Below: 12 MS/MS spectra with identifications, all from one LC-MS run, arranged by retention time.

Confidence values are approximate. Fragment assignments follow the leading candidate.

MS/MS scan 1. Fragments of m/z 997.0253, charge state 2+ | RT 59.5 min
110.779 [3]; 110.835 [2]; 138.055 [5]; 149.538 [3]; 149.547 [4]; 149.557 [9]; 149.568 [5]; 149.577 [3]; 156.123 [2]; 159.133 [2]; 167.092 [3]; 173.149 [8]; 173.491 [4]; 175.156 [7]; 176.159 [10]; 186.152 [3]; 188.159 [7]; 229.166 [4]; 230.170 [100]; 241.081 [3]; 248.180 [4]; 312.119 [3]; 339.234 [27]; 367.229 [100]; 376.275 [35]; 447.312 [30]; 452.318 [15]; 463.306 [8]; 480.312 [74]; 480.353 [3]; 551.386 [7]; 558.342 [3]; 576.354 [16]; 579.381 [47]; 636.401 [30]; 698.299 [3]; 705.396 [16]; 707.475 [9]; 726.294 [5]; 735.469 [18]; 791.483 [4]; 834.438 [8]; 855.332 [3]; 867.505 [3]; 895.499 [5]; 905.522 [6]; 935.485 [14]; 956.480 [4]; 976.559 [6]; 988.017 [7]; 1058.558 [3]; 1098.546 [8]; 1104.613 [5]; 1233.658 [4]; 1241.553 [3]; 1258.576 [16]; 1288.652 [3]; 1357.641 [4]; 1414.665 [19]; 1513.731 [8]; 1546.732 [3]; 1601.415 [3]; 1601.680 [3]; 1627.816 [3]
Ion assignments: [(376.275, "y1 +K[TMT6plex]"), (447.312, "y2 +A"), (576.354, "y3 +E"), (705.396, "y4 +E"), (834.438, "y5 +E"), (935.485, "y6 +T"), (1098.546, "y7 +Y"), (1258.576, "y8 +C[Carbamidomethyl]"), (1357.641, "y9 +V"), (1414.665, "y10 +G"), (1513.731, "y11 +V"), (367.229, "b1 +[TMT6plex]-H"), (480.312, "b2 +L"), (579.381, "b3 +V"), (636.401, "b4 +G"), (735.469, "b5 +V"), (895.499, "b6 +C[Carbamidomethyl]"), (1058.558, "b7 +Y"), (1288.652, "b9 +TE"), (1546.732, "b11 +EE"), (558.342, "y3-H2O"), (1241.553, "y8-NH3"), (339.234, "a1"), (452.318, "a2"), (551.386, "a3"), (707.475, "a5"), (867.505, "a6"), (988.017, "prec-H2O^2"), (230.170, "intact tag")]
Peptide candidates:
1. [TMT6plex]-HLVGVC[Carbamidomethyl]YTEEEAK[TMT6plex] [firm]
Modified residues: a TMT 6/10/11-plex tag on the N-terminus, carbamidomethylation on C6 and a TMT 6/10/11-plex tag on K13 | Chemical formula: C82[13C]8H143N19[15N]2O27S

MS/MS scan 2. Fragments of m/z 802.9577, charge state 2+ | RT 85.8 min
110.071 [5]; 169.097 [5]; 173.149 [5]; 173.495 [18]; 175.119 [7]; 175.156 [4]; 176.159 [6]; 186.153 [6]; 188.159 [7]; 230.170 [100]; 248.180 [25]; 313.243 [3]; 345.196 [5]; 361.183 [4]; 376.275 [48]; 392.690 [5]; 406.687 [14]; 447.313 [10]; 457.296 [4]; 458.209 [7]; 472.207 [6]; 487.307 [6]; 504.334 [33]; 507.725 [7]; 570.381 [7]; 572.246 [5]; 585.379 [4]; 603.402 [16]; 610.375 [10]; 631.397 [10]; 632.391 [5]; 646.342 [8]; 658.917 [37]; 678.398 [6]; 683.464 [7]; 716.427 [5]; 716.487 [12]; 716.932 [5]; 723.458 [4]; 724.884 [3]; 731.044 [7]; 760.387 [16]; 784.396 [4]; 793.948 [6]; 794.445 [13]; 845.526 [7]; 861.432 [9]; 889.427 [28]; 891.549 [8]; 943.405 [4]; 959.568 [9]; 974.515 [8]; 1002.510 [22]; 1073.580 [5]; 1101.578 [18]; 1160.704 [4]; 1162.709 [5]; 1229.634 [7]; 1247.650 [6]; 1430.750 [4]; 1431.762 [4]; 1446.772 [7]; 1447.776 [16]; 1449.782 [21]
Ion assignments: [(376.275, "y1 +K[TMT6plex]"), (504.334, "y2 +Q"), (603.402, "y3 +V"), (716.487, "y4 +L"), (845.526, "y5 +E"), (959.568, "y6 +N"), (658.917, "y7^2 +K[TMT6plex]"), (716.427, "y8^2 +D"), (646.342, "b3 +[Acetyl]-MDK[TMT6plex]"), (760.387, "b4 +N"), (889.427, "b5 +E"), (1002.510, "b6 +L"), (1101.578, "b7 +V"), (1229.634, "b8 +Q"), (487.307, "y2-NH3"), (861.432, "a5"), (974.515, "a6"), (1073.580, "a7"), (793.948, "prec-H2O^2"), (794.445, "prec-NH3^2"), (230.170, "intact tag"), (716.932, "y8^2+i")]
Peptide candidates:
1. [Acetyl]-MDK[TMT6plex]NELVQK[TMT6plex] [firm]
Modified residues: acetylation on the N-terminus, a TMT 6/10/11-plex tag on K3 and a TMT 6/10/11-plex tag on K9 | Chemical formula: C64[13C]8H123N15[15N]2O21S

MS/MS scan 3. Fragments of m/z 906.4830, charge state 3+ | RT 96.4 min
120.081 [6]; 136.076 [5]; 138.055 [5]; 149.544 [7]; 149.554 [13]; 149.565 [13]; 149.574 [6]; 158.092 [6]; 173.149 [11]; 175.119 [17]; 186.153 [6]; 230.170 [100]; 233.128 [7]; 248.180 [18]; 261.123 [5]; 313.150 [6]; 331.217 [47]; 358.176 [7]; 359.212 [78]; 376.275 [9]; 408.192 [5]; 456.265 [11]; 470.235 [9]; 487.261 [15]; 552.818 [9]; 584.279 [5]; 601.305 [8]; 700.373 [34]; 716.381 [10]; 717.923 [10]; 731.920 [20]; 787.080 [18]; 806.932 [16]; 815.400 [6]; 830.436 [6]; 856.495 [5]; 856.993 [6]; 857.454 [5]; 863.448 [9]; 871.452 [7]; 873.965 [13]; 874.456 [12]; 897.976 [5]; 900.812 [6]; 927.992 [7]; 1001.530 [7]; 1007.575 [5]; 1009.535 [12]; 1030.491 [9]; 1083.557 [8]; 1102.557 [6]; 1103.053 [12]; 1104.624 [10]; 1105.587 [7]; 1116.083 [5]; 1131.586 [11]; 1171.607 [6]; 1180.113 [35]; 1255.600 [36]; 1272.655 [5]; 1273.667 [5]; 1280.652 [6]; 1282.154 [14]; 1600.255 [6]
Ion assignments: [(175.119, "y1 +R"), (487.261, "y4 +PNT"), (601.305, "y5 +N"), (700.373, "y6 +V"), (815.400, "y7 +D"), (1030.491, "y9 +SQ"), (1255.600, "y11 +PQ"), (806.932, "y12^2 +K[TMT6plex]"), (871.452, "y13^2 +E"), (927.992, "y14^2 +L"), (1001.530, "y15^2 +F"), (1131.586, "y17^2 +PY"), (1180.113, "y18^2 +P"), (787.080, "y18^3"), (359.212, "b1 +[TMT6plex]-E"), (456.265, "b2 +P"), (716.381, "b4 +PY"), (863.448, "b5 +F"), (731.920, "b8^2 +LEK[TMT6plex]"), (1009.535, "b13^2"), (1116.083, "b15^2 +VN"), (158.092, "y1-NH3"), (470.235, "y4-NH3"), (584.279, "y5-NH3"), (1171.607, "y18-NH3^2"), (331.217, "a1"), (900.812, "prec-NH3^3"), (233.128, "int. PY-CO"), (261.123, "int. PY"), (313.150, "int. PQS"), (358.176, "int. PPY"), (408.192, "int. PYF"), (1007.575, "int. PYFLEK[TMT6plex]"), (120.081, "Imm-F"), (136.076, "Imm-Y"), (230.170, "intact tag")]
Peptide candidates:
1. [TMT6plex]-EPPYFLEK[TMT6plex]PQSQDVNPNTR [firm]
Modified residues: a TMT 6/10/11-plex tag on the N-terminus and a TMT 6/10/11-plex tag on K8 | Chemical formula: C116[13C]8H191N29[15N]2O37 | Protein match: Titin (A0A480SN35)

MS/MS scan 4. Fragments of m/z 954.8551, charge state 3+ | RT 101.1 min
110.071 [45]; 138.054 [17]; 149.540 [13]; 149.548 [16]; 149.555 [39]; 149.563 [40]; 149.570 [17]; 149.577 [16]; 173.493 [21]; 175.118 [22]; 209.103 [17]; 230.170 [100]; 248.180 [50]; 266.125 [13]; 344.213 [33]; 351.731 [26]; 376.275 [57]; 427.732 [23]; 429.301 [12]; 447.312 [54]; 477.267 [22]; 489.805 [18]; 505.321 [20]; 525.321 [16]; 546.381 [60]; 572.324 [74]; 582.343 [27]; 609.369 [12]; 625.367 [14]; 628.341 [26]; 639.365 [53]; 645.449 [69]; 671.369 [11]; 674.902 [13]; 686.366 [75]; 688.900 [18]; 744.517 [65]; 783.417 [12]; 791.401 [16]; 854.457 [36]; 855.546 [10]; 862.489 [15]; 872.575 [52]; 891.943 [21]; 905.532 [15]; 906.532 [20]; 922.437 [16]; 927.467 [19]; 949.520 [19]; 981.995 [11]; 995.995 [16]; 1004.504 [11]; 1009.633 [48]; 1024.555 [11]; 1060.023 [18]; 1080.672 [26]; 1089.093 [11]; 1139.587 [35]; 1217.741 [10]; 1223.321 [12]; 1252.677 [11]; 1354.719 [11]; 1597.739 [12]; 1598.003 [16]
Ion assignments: [(376.275, "y1 +K[TMT6plex]"), (447.312, "y2 +A"), (546.381, "y3 +V"), (645.449, "y4 +V"), (744.517, "y5 +V"), (872.575, "y6 +Q"), (1009.633, "y7 +H"), (505.321, "y7^2"), (1080.672, "y8 +A"), (1217.741, "y9 +H"), (609.369, "y9^2"), (862.489, "y13^2"), (1089.093, "y18^2"), (344.213, "b1 +[TMT6plex]-N"), (572.324, "b3 +ID"), (686.366, "b4 +N"), (783.417, "b5 +P"), (854.457, "b6 +A"), (1024.555, "b8 +VA"), (1139.587, "b9 +D"), (1252.677, "b10 +I"), (891.943, "b14^2"), (927.467, "b15^2 +A"), (995.995, "b16^2 +H"), (1060.023, "b17^2 +Q"), (855.546, "y6-NH3"), (429.301, "a2"), (209.103, "int. HA"), (266.125, "int. HQ"), (110.071, "Imm-H"), (230.170, "intact tag")]
Peptide candidates:
1. [TMT6plex]-NIDNPAVADIYTEHAHQVVVAK[TMT6plex] [firm]
Modified residues: a TMT 6/10/11-plex tag on the N-terminus and a TMT 6/10/11-plex tag on K22 | Chemical formula: C122[13C]8H206N32[15N]2O38

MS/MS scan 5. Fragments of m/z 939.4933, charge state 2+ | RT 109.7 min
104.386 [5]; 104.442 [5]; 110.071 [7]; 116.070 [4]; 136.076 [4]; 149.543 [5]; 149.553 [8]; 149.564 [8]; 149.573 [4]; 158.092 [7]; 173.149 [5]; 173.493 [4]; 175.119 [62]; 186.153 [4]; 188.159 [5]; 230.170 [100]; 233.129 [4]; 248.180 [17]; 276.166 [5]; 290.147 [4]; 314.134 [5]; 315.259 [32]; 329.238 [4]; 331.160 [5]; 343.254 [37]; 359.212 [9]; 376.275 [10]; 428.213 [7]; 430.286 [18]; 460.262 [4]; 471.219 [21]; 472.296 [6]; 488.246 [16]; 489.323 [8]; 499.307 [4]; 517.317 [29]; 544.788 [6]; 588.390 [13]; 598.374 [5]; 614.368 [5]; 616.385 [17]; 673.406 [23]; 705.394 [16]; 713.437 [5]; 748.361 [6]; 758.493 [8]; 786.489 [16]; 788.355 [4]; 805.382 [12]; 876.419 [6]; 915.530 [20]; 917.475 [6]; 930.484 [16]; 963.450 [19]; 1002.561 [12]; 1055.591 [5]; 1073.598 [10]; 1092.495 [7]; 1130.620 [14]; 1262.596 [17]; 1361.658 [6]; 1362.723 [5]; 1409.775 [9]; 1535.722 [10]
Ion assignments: [(175.119, "y1 +R"), (290.147, "y2 +D"), (488.246, "y4 +PT"), (748.361, "y6 +PY"), (805.382, "y7 +G"), (876.419, "y8 +A"), (963.450, "y9 +S"), (1092.495, "y10 +E"), (1262.596, "y12 +GL"), (1361.658, "y13 +V"), (1535.722, "y15 +SS"), (343.254, "b1 +[TMT6plex]-L"), (430.286, "b2 +S"), (517.317, "b3 +S"), (616.385, "b4 +V"), (673.406, "b5 +G"), (786.489, "b6 +L"), (915.530, "b7 +E"), (1002.561, "b8 +S"), (1073.598, "b9 +A"), (1130.620, "b10 +G"), (158.092, "y1-NH3"), (471.219, "y4-NH3"), (788.355, "y7-NH3"), (499.307, "b3-H2O"), (598.374, "b4-H2O"), (1055.591, "b9-H2O"), (315.259, "a1"), (489.323, "a3"), (588.390, "a4"), (758.493, "a6"), (930.484, "prec-H2O^2"), (314.134, "int. PTD"), (331.160, "int. SSVG"), (136.076, "Imm-Y"), (230.170, "intact tag")]
Peptide candidates:
1. [TMT6plex]-LSSVGLESAGPYPTDR [firm]
Modified residues: a TMT 6/10/11-plex tag on the N-terminus | Chemical formula: C79[13C]4H133N20[15N]O28

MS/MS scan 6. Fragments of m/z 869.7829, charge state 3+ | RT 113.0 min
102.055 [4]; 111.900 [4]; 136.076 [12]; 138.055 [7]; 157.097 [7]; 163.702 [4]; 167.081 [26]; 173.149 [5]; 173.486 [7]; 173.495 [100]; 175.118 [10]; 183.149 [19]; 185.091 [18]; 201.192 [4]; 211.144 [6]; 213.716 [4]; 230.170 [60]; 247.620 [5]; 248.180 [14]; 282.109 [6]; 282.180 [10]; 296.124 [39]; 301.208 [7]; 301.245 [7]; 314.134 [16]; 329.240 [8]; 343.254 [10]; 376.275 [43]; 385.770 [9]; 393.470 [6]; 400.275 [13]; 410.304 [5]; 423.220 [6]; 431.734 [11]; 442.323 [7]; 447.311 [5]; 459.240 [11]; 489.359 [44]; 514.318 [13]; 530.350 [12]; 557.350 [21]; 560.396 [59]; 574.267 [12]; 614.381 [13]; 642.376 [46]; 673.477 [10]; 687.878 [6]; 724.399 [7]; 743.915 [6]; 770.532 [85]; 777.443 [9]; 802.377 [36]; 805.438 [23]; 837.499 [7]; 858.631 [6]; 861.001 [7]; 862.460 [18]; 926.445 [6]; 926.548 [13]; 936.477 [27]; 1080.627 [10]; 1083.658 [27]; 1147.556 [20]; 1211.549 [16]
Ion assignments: [(376.275, "y1 +K[TMT6plex]"), (489.359, "y2 +L"), (560.396, "y3 +A"), (673.477, "y4 +I"), (770.532, "y5 +P"), (385.770, "y5^2"), (1083.658, "y8 +PSE"), (301.208, "b1 +[TMT6plex]-A"), (400.275, "b2 +V"), (514.318, "b3 +N"), (642.376, "b4 +Q"), (805.438, "b5 +Y"), (862.460, "b6 +G"), (1211.549, "b9 +M[Oxidation]SD"), (1147.556, "b9-CH4SO"), (614.381, "a4"), (777.443, "a5"), (282.180, "int. PIA"), (296.124, "int. PSE-H2O"), (314.134, "int. PSE"), (102.055, "Imm-E"), (136.076, "Imm-Y"), (230.170, "intact tag")]
Peptide candidates:
1. [TMT6plex]-AVNQYGM[Oxidation]SDPSEPSEPIALK[TMT6plex] [firm]
Modified residues: a TMT 6/10/11-plex tag on the N-terminus, oxidation on M7 and a TMT 6/10/11-plex tag on K20 | Chemical formula: C108[13C]8H185N25[15N]2O38S

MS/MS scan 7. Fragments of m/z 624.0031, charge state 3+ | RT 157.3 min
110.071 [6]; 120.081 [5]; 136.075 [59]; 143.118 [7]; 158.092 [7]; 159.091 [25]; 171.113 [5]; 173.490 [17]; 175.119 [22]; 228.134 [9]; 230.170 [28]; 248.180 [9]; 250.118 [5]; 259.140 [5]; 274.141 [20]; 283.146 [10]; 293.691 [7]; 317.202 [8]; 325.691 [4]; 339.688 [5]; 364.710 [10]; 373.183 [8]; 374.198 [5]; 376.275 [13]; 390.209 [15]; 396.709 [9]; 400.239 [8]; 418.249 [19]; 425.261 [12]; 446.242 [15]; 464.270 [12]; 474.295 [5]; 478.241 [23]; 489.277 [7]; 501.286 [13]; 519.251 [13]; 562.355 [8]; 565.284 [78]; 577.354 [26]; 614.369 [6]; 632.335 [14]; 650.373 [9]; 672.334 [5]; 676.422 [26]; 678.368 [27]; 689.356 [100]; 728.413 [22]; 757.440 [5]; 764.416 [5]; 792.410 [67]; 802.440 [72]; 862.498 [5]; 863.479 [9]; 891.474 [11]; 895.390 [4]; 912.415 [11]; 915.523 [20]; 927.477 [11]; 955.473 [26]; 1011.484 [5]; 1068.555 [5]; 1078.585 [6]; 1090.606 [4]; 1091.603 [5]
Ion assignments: [(175.119, "y1 +R"), (390.209, "y3 +NT"), (519.251, "y4 +E"), (632.335, "y5 +L"), (689.356, "y6 +G"), (802.440, "y7 +L"), (915.523, "y8 +L"), (1078.585, "y9 +Y"), (317.202, "b1 +[TMT6plex]-S"), (418.249, "b2 +T"), (565.284, "b3 +M[Oxidation]"), (678.368, "b4 +I"), (792.410, "b5 +N"), (955.473, "b6 +Y"), (1068.555, "b7 +L"), (158.092, "y1-NH3"), (259.140, "y2-NH3"), (373.183, "y3-NH3"), (672.334, "y6-NH3"), (400.239, "b2-H2O"), (501.286, "b3-CH4SO"), (614.369, "b4-CH4SO"), (728.413, "b5-CH4SO"), (891.474, "b6-CH4SO"), (650.373, "a4"), (764.416, "a5"), (927.477, "a6"), (143.118, "int. LG-CO"), (171.113, "int. LG"), (228.134, "int. IN"), (136.075, "Imm-Y"), (230.170, "intact tag")]
Peptide candidates:
1. [TMT6plex]-STM[Oxidation]INYLLGLENTR [firm]
Modified residues: a TMT 6/10/11-plex tag on the N-terminus and oxidation on M3 | Chemical formula: C78[13C]4H137N20[15N]O26S | Protein match: Sarcalumenin (SRL, F1RK48)
Another precursor seems to contribute: [TMT6plex]-SFLVWVNEEDHLR/3 at m/z 625.00, with y3 425.261, b2 464.270, b3 577.354, b4 676.422, b5 862.498, y7 912.415, y8 1011.484

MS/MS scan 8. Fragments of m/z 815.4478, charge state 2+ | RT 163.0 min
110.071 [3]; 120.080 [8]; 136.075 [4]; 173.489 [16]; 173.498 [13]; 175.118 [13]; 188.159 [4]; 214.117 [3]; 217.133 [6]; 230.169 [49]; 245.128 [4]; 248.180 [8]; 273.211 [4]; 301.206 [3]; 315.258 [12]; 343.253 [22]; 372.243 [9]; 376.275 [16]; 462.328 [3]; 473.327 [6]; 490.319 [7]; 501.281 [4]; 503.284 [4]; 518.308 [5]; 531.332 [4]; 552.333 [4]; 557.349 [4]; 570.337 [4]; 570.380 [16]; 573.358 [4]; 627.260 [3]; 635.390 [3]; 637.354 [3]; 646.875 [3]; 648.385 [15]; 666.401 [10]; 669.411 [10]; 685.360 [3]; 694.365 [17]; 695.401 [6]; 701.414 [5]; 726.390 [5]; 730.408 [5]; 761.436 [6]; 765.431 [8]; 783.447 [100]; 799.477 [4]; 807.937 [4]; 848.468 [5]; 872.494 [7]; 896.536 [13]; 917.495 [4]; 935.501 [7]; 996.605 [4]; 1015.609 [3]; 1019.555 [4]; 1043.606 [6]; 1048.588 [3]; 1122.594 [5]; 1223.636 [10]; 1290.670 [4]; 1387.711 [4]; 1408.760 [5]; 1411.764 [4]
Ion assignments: [(175.118, "y1 +R"), (518.308, "y4 +PFV"), (343.253, "b1 +[TMT6plex]-L"), (531.332, "b3 +TS"), (765.431, "b5 +YA"), (501.281, "y4-NH3"), (872.494, "y8-CH4SO"), (1122.594, "y10-CH4SO"), (1223.636, "y11-CH4SO"), (848.468, "b6-CH4SO"), (935.501, "b7-CH4SO"), (1048.588, "b8-CH4SO"), (315.258, "a1"), (783.447, "prec-CH4SO^2"), (120.080, "Imm-F"), (136.075, "Imm-Y"), (230.169, "intact tag")]
Peptide candidates:
1. [TMT6plex]-LTSYAM[Oxidation]SIPFVR [good]
Modified residues: a TMT 6/10/11-plex tag on the N-terminus and oxidation on M6 | Chemical formula: C72[13C]4H121N16[15N]O20S

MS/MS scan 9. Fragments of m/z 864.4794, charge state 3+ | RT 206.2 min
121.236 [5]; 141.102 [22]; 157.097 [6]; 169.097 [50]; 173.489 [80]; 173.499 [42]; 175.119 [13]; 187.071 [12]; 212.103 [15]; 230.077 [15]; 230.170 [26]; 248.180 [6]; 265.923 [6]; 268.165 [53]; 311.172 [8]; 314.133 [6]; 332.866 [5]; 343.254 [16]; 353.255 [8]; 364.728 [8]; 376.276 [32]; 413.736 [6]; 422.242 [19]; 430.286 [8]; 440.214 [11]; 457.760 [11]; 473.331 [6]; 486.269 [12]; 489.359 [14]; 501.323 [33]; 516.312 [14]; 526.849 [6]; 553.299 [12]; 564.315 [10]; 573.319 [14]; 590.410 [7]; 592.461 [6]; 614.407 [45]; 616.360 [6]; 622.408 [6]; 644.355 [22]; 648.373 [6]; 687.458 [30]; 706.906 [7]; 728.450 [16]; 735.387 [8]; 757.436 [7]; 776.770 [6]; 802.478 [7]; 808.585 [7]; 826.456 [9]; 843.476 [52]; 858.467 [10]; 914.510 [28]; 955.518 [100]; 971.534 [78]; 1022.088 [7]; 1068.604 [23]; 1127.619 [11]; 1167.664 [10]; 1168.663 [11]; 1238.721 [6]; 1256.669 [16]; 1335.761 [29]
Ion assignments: [(175.119, "y1 +R"), (516.312, "y4 +IVE"), (858.467, "y7 +NVE"), (955.518, "y8 +P"), (1068.604, "y9 +I"), (1167.664, "y10 +V"), (1335.761, "y12 +PA"), (343.254, "b1 +[TMT6plex]-I"), (430.286, "b2 +S"), (501.323, "b3 +A"), (614.407, "b4 +I"), (728.450, "b5 +N"), (843.476, "b6 +D"), (914.510, "b7 +A"), (971.534, "b8 +G"), (1127.619, "b10 +VG"), (1256.669, "b11 +E"), (826.456, "b6-NH3"), (473.331, "a3"), (141.102, "int. PA-CO"), (157.097, "int. GV"), (169.097, "int. PA"), (187.071, "int. DA"), (212.103, "int. PN"), (230.077, "int. ND"), (268.165, "int. PAV"), (311.172, "int. PNV"), (440.214, "int. PNVE"), (553.299, "int. PNVEI"), (230.170, "intact tag"), (1168.663, "y10+i")]
Peptide candidates:
1. [TMT6plex]-ISAINDAGVGEPAVIPNVEIVER [firm]
Modified residues: a TMT 6/10/11-plex tag on the N-terminus | Chemical formula: C111[13C]4H192N29[15N]O37
Another precursor seems to contribute: [TMT6plex]-NTAGAISAPSESTETIIC[Carbamidomethyl]K[TMT6plex]DEYEAPTIVLDPTIK[TMT6plex]/5 at m/z 865.26, with y1 376.276, y2 489.359, b4 573.319, y3 590.410, b5 644.355, y4 687.458, b6 757.436

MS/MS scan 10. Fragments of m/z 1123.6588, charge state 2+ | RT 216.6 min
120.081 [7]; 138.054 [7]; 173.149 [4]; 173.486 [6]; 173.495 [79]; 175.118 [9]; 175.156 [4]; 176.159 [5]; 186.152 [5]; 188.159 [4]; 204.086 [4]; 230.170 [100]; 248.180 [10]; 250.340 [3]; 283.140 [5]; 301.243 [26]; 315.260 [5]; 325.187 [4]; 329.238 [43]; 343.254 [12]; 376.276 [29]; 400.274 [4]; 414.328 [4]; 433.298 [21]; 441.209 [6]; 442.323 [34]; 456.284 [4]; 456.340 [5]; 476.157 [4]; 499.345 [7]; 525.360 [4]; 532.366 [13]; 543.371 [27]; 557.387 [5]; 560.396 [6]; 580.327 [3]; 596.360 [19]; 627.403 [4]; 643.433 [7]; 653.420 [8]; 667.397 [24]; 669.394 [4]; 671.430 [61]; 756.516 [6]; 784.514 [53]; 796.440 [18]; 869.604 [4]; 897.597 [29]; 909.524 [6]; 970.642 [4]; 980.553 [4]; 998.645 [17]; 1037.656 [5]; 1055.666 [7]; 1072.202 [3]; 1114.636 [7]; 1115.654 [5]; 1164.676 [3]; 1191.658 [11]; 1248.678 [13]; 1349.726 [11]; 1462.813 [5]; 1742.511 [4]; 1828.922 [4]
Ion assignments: [(376.276, "y1 +K[TMT6plex]"), (433.298, "y2 +G"), (596.360, "y3 +Y"), (667.397, "y4 +A"), (796.440, "y5 +E"), (909.524, "y6 +I"), (980.553, "y7 +A"), (1191.658, "y9 +PN"), (1248.678, "y10 +G"), (1349.726, "y11 +T"), (1462.813, "y12 +I"), (329.238, "b1 +[TMT6plex]-V"), (442.323, "b2 +L"), (543.371, "b3 +T"), (671.430, "b4 +Q"), (784.514, "b5 +L"), (897.597, "b6 +I"), (998.645, "b7 +T"), (1055.666, "b8 +G"), (525.360, "b3-H2O"), (653.420, "b4-H2O"), (1037.656, "b8-H2O"), (301.243, "a1"), (414.328, "a2"), (643.433, "a4"), (756.516, "a5"), (869.604, "a6"), (283.140, "int. PNA"), (456.284, "int. LTQL"), (230.170, "intact tag")]
Peptide candidates:
1. [TMT6plex]-VLTQLITGPNAIEAYGK[TMT6plex] [firm]
Modified residues: a TMT 6/10/11-plex tag on the N-terminus and a TMT 6/10/11-plex tag on K17 | Chemical formula: C97[13C]8H174N22[15N]2O29

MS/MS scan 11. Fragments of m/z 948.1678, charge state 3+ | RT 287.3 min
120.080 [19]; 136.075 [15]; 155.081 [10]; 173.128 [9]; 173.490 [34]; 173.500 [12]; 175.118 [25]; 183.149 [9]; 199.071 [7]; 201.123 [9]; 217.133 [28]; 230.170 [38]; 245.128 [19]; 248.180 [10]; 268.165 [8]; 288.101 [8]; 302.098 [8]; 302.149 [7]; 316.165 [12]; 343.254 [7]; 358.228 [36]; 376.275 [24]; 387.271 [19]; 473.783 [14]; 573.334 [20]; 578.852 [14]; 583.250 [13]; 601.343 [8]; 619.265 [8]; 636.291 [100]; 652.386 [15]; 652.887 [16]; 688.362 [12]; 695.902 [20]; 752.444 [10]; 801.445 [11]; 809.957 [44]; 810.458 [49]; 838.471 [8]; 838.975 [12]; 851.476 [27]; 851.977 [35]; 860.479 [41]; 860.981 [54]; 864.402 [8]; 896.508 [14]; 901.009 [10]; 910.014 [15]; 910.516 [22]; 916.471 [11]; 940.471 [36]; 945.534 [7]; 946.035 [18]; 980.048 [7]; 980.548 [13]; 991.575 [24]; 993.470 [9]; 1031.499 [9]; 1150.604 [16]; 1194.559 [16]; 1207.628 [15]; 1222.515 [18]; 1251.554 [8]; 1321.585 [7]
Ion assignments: [(376.275, "y1 +K[TMT6plex]"), (991.575, "y7"), (993.470, "b7"), (1251.554, "b9 +EE"), (601.343, "y9-NH3^2"), (120.080, "Imm-F"), (230.170, "intact tag")]
Peptide candidates:
1. [TMT6plex]-FVESDADEELLFNIPFTGNVK[TMT6plex] [good]
Modified residues: a TMT 6/10/11-plex tag on the N-terminus and a TMT 6/10/11-plex tag on K21 | Chemical formula: C125[13C]8H202N26[15N]2O40 | Protein match: PITH domain-containing protein 1 (PITHD1, A0A4X1VZ34)
Another precursor seems to contribute: [TMT6plex]-TEEK[TMT6plex]PIFSLDTVASAESMSIYDDIDADVLR/4 at m/z 947.99, with y1 175.118, y3 387.271, y5 573.334, y6 688.362, y7 801.445, y8 916.471, y9 1031.499, y10 1194.559

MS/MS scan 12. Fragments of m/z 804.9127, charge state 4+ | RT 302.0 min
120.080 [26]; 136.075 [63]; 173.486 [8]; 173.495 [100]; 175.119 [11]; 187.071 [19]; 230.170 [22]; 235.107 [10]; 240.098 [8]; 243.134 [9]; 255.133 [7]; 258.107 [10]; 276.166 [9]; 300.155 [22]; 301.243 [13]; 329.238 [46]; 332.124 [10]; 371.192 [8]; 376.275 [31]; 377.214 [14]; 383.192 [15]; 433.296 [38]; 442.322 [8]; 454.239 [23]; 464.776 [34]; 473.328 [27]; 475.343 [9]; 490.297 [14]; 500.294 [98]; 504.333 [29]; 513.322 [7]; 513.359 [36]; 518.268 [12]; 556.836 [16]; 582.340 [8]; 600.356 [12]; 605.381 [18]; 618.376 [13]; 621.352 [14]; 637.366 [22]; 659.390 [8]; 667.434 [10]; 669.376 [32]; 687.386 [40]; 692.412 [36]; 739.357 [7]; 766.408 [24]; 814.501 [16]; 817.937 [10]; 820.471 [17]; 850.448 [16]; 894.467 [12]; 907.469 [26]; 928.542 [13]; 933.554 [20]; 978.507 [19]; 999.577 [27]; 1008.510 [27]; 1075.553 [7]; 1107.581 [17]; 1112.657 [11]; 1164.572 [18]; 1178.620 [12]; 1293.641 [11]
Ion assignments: [(175.119, "y1 +R"), (276.166, "y2 +T"), (377.214, "y3 +T"), (490.297, "y4 +L"), (637.366, "y5 +F"), (766.408, "y6 +E"), (894.467, "y7 +Q"), (1008.510, "y8 +N"), (1107.581, "y9 +V"), (1178.620, "y10 +A"), (1293.641, "y11 +D"), (329.238, "b1 +[TMT6plex]-V"), (513.322, "b3 +PS"), (600.356, "b4 +S"), (687.386, "b5 +S"), (850.448, "b6 +Y"), (907.469, "b7 +G"), (978.507, "b8 +A"), (1164.572, "b10 +GE"), (582.340, "b4-H2O"), (669.376, "b5-H2O"), (301.243, "a1"), (659.390, "a5"), (240.098, "int. AGE-H2O"), (258.107, "int. AGE"), (300.155, "int. GEL"), (371.192, "int. AGEL"), (120.080, "Imm-F"), (136.075, "Imm-Y"), (230.170, "intact tag")]
Peptide candidates:
1. [TMT6plex]-VPSSSYGAGELLDFSLADAVNQEFLTTR [firm]
Modified residues: a TMT 6/10/11-plex tag on the N-terminus | Chemical formula: C140[13C]4H223N34[15N]O48

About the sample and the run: This one is from Sus scrofa domesticus. Recorded for this sample: strain: Large White; material: myocardial tissue. Cleaved with trypsin. Instrument = Orbitrap Fusion; fragmentation = HCD.